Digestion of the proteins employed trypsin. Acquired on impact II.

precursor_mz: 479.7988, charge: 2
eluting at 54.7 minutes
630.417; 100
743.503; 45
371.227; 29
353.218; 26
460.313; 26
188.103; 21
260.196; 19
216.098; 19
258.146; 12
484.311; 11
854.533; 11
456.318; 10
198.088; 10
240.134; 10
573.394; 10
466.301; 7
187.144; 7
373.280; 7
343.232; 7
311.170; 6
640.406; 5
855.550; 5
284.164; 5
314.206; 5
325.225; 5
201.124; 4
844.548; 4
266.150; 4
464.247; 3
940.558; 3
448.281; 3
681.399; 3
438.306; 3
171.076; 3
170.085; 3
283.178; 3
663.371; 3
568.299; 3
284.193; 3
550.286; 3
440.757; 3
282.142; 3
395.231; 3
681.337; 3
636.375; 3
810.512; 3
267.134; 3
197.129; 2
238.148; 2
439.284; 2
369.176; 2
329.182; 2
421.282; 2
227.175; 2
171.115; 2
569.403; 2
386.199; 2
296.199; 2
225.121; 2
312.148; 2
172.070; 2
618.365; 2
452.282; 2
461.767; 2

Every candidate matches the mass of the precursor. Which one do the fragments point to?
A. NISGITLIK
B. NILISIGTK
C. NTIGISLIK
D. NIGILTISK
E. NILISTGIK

Choice C (NTIGISLIK).

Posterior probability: 0.99
What each peak is:
630.42  y6
743.50  y7
371.23  internal-IGIS
460.31  y4
188.10  a2
260.20  y2
216.10  b2
258.15  internal-GIS
198.09  b2-H2O
240.13  internal-GIS-H2O
573.39  y5
373.28  y3
311.17  b3-H2O
314.21  internal-ISL
201.12  internal-IS
844.55  y8
681.40  b7-H2O
568.30  b6-H2O
369.18  b4-NH3
329.18  b3
227.18  internal-LI
386.20  b4